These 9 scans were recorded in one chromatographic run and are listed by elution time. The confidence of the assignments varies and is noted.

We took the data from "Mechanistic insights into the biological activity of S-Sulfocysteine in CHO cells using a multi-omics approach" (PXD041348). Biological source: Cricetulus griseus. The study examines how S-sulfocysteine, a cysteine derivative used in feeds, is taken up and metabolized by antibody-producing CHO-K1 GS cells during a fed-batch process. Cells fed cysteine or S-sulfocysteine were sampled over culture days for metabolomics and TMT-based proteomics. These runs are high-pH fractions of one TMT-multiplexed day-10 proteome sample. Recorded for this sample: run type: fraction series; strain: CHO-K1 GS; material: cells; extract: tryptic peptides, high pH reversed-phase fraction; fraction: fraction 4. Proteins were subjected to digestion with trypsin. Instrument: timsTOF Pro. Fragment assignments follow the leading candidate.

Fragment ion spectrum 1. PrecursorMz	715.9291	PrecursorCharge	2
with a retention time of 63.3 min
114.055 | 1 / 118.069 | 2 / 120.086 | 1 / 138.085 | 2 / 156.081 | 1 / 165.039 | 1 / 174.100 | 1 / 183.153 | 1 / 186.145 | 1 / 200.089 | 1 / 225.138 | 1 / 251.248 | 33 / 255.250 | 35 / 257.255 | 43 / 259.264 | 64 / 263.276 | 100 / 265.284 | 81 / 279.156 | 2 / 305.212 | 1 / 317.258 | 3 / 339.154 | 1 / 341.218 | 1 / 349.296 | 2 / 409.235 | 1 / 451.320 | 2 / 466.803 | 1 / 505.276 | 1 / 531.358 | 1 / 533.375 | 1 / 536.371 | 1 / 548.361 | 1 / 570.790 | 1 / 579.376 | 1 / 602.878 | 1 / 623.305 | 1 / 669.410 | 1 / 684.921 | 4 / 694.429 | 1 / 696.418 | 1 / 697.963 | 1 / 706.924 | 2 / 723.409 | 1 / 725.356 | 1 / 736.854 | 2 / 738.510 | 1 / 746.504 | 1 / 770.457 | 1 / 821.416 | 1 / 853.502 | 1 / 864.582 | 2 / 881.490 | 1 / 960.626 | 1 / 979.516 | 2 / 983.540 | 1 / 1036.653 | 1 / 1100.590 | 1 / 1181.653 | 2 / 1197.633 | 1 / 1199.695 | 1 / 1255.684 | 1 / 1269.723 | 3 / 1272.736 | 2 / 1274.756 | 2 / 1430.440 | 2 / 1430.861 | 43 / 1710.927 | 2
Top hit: not identified

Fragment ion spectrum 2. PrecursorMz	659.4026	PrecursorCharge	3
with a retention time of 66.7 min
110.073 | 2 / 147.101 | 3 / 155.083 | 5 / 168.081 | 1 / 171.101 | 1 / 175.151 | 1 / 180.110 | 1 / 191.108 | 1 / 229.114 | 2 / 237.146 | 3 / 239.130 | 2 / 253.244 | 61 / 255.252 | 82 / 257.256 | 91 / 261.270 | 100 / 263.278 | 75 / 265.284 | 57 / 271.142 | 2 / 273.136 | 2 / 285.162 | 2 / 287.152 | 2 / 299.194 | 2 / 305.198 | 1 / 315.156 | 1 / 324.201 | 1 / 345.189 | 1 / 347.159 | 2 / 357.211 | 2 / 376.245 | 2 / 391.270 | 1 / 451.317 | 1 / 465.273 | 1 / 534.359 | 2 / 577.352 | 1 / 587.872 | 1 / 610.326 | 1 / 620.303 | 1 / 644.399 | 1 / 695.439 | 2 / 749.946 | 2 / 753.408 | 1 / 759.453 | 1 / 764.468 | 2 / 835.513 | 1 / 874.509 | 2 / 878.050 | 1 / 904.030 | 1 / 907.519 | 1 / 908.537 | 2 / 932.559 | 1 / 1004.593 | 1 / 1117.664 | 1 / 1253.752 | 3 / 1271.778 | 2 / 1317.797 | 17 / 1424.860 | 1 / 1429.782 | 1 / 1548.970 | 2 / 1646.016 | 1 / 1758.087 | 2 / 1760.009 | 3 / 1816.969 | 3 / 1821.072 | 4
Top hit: no peptide assigned

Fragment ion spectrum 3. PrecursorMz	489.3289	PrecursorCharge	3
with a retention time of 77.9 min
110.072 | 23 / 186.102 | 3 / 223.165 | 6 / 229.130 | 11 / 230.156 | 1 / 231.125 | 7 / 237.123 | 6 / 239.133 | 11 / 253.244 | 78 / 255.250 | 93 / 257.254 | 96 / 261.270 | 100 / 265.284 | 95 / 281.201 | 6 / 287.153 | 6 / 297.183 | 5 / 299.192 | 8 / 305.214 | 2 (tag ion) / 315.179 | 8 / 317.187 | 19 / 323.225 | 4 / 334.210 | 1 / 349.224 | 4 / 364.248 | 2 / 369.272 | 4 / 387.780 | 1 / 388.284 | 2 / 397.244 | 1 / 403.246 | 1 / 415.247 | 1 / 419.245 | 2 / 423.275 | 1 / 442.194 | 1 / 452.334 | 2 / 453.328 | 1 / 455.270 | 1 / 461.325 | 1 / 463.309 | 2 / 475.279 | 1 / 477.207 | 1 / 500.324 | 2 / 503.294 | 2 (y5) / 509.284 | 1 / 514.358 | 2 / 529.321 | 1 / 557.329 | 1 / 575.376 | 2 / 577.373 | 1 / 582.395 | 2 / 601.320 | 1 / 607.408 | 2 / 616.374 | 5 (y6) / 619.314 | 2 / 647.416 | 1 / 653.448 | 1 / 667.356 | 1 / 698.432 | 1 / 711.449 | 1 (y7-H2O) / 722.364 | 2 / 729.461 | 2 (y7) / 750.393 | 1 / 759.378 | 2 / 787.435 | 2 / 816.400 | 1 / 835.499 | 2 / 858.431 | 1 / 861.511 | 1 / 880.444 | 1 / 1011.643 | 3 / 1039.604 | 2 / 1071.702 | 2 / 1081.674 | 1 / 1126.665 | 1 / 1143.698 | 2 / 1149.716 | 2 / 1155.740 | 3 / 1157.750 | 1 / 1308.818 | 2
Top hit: [TMTpro]-K[TMTpro]ILLAGSR
Probability correct: 50%

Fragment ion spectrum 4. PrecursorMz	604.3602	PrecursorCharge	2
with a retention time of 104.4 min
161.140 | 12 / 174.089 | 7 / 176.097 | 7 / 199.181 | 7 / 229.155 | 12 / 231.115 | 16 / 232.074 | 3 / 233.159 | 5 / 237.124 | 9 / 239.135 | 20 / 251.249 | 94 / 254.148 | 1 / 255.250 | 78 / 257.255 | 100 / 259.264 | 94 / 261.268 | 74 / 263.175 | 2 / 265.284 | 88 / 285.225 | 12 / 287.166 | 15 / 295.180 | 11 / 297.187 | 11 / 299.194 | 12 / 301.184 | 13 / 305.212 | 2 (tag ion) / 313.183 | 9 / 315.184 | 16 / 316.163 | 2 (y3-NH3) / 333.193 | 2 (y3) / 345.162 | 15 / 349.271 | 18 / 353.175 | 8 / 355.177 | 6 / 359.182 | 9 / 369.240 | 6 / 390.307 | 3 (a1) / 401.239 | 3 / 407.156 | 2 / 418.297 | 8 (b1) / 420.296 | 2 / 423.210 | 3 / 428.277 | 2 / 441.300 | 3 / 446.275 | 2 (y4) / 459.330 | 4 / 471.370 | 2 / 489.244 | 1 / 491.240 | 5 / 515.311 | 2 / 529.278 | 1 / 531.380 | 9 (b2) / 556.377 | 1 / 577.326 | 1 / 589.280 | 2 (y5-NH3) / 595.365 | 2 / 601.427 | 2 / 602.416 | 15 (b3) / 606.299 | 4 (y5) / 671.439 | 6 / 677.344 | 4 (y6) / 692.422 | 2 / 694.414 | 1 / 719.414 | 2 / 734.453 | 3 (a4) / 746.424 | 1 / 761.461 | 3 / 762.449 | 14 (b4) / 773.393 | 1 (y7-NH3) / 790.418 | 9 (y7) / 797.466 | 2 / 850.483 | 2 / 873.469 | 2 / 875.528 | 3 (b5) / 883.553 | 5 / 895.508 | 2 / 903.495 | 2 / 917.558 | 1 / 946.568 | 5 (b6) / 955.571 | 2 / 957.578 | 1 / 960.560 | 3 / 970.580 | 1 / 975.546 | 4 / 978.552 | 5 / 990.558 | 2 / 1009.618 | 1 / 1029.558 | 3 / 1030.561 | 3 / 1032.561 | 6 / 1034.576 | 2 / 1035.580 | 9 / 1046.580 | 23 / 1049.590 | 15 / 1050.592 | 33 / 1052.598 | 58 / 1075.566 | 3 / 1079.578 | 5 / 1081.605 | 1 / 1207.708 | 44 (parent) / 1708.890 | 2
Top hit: [TMTpro]-LLAC[Carbamidomethyl]IASR
Probability correct: 80%

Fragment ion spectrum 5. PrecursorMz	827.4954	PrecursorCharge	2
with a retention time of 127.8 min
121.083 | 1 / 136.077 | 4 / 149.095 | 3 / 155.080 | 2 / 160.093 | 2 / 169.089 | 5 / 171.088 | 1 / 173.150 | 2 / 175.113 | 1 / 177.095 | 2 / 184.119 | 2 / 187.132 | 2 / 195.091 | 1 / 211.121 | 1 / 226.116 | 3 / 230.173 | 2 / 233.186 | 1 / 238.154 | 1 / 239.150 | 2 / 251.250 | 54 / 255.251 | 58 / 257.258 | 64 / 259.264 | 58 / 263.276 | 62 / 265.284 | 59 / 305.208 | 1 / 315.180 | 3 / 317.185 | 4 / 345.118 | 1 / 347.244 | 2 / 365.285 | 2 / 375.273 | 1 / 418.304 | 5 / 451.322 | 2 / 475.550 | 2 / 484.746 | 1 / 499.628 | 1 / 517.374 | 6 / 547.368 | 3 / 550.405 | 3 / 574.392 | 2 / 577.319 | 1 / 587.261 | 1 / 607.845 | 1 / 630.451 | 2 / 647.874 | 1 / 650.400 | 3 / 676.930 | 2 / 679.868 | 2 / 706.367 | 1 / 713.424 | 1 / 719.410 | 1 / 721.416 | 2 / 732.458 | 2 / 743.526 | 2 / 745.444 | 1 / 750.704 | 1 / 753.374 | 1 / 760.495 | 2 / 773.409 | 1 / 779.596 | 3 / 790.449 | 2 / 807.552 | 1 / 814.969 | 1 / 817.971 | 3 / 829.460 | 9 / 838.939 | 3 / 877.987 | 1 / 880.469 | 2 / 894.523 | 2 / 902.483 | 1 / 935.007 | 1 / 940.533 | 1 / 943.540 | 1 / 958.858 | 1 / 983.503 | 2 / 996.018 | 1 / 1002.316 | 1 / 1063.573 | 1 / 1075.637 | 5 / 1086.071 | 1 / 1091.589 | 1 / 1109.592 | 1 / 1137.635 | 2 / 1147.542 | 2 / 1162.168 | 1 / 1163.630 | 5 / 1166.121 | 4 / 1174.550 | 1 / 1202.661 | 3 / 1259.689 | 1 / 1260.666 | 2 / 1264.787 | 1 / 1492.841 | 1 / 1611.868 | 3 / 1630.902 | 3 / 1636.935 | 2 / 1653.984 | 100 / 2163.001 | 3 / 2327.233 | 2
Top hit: no reliable match

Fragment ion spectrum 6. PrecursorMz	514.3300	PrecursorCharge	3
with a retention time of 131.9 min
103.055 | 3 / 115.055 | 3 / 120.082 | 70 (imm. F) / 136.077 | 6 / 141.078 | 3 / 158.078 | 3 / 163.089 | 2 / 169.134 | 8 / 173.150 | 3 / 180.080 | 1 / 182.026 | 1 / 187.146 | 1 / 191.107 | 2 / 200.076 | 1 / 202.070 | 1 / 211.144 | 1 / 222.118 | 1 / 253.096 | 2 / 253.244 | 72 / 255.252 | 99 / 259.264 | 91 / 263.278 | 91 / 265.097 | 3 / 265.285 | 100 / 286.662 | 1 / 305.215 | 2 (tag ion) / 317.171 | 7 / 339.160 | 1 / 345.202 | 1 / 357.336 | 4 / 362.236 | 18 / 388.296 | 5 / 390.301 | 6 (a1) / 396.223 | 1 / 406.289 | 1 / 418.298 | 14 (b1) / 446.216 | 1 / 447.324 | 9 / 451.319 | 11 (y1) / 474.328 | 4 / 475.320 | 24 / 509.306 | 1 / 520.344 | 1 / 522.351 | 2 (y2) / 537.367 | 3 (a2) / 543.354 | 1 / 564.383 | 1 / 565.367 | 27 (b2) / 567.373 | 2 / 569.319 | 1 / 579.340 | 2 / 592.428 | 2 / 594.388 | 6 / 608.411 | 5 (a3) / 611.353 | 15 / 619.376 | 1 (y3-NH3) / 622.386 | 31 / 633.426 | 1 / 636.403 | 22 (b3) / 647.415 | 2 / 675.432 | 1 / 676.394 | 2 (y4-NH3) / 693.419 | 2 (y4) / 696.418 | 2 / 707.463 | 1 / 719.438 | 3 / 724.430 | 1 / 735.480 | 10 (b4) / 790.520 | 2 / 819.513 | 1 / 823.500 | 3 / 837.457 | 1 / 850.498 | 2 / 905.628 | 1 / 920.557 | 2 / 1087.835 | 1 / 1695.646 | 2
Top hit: [TMTpro]-LFAVIGNAK[TMTpro]
Probability correct: 90%
Cleavages seen: 7 of 8 | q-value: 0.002
Probably mixed in: [TMTpro]-GIFPVLC[Carbamidomethyl]K[TMTpro] [z=3] - b2 475.320, y2 611.353, b3 622.386, b4 719.438, y3 724.430, y4 823.500, y5 920.557

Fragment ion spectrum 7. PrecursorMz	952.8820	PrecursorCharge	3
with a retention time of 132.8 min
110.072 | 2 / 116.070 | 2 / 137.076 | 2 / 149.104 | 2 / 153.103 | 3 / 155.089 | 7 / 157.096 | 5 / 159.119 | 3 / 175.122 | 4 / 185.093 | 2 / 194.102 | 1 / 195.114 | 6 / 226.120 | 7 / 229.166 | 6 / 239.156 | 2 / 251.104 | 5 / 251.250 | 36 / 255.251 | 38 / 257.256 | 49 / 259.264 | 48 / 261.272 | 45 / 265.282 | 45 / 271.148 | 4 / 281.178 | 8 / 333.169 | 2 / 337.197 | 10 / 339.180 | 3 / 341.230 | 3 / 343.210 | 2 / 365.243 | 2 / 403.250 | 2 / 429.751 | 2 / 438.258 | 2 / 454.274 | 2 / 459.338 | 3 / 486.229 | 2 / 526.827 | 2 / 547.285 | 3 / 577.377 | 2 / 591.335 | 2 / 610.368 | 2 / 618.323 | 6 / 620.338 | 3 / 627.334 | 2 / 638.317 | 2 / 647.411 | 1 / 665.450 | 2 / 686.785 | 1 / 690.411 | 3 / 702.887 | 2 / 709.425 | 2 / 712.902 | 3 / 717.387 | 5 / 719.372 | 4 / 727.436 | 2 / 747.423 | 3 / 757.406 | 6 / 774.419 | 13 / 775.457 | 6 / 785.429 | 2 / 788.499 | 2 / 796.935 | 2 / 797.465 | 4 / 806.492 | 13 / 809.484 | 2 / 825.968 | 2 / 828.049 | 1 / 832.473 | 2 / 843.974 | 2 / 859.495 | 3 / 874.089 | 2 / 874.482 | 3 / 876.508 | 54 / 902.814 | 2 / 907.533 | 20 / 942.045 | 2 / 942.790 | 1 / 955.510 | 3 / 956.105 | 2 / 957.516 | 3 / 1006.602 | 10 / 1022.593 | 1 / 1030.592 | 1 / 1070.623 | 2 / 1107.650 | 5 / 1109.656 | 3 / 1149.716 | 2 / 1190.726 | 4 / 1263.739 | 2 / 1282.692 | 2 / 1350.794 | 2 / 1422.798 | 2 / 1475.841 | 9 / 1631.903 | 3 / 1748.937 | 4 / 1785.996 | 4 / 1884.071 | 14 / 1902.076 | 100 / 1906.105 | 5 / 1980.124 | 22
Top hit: unidentified

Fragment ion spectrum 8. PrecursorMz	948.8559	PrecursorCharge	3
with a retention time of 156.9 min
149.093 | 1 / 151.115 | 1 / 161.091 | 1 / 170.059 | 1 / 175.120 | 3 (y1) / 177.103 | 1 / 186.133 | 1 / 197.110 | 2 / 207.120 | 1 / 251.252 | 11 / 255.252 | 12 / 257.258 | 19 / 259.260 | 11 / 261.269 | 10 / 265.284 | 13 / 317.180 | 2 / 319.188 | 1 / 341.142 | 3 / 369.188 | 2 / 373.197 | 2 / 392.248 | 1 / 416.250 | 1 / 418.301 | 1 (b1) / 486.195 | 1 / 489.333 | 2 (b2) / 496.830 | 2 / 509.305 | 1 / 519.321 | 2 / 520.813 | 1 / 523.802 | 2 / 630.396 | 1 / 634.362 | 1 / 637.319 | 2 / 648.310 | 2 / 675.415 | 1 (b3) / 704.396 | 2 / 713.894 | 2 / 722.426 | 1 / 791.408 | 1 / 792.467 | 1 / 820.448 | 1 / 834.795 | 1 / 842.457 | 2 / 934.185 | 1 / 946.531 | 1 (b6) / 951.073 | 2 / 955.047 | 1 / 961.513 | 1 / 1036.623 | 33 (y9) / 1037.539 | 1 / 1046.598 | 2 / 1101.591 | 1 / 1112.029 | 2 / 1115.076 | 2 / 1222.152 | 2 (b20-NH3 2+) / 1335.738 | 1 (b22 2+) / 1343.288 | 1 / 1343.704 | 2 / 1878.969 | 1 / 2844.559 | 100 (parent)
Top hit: [TMTpro]-LAWVGDVFTTTPTDPRPLTSPLR
Probability correct: 70%

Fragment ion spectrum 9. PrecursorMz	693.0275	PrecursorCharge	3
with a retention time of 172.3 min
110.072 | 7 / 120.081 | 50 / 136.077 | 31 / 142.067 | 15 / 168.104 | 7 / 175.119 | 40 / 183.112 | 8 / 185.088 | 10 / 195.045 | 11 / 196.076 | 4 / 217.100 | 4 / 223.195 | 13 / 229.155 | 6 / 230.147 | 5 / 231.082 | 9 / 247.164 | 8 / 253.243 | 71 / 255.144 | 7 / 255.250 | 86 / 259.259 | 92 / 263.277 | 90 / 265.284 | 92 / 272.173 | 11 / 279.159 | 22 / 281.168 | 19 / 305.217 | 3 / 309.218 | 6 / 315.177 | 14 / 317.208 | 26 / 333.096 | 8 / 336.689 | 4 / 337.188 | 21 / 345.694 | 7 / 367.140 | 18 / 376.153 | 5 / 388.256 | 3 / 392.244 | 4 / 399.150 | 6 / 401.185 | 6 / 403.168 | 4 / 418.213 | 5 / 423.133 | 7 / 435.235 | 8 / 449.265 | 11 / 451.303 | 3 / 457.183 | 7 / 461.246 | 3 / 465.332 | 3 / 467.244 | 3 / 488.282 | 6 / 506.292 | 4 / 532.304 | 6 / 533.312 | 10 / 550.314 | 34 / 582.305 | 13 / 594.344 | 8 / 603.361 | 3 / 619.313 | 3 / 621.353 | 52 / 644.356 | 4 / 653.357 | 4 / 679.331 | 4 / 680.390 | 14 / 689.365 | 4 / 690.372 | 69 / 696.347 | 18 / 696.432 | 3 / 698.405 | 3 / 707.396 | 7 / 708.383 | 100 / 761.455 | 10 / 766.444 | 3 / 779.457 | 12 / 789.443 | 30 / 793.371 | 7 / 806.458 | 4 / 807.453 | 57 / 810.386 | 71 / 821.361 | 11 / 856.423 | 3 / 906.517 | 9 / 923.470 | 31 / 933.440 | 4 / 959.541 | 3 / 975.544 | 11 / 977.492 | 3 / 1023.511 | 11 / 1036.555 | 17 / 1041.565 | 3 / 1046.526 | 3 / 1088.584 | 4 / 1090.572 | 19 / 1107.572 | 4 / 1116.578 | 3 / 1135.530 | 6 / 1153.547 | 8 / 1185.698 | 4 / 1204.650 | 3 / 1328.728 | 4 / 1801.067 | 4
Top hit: not identified